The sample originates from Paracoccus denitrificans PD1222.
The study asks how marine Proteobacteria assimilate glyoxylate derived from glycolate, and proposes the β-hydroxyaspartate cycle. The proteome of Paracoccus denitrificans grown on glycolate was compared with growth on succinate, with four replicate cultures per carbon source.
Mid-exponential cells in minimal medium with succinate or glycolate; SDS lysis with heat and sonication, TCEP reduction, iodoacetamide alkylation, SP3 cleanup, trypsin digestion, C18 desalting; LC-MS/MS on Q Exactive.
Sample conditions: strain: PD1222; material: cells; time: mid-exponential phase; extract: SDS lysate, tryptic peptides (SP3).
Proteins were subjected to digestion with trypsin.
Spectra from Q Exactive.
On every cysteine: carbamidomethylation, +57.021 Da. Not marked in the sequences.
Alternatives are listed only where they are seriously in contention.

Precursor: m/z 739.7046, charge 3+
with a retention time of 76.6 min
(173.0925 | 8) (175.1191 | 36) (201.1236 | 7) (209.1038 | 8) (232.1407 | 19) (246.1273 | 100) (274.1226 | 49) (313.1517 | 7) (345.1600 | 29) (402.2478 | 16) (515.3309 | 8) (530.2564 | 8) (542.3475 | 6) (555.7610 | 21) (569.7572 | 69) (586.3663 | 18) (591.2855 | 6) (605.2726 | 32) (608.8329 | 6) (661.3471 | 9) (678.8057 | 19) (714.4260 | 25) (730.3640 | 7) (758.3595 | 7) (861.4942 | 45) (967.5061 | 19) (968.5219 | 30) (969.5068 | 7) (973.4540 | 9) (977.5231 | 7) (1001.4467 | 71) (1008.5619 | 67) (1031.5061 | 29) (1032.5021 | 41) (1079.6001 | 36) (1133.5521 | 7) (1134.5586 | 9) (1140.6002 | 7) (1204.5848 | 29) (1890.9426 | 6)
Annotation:
246.1273 internal CL-CO
1001.4467 b9
569.7572 b10²⁺
1008.5619 y9
274.1226 internal CL
861.4942 y8
1079.6001 y10
175.1191 y1
605.2726 b11²⁺
345.1600 internal ACL
714.4260 y7
678.8057 b12²⁺
586.3663 y6
402.2478 y4
973.4540 a9
515.3309 y5
209.1038 internal HA
730.3640 a6
758.3595 b6
608.8329 y11²⁺
Best hit: RACLQEGGEHAFFQALGAVR
Certainty: high
PTMs: only the fixed ones
Bond coverage: 10 of 19
From protein: DUF306 domain-containing protein (Pden_2838, A1B5X8)
Location: 83-102
Organism: Paracoccus denitrificans
Observed mass: 2216.092 Da
Residues whose order the peaks leave open: R1-E6, G7-E9, G17-V19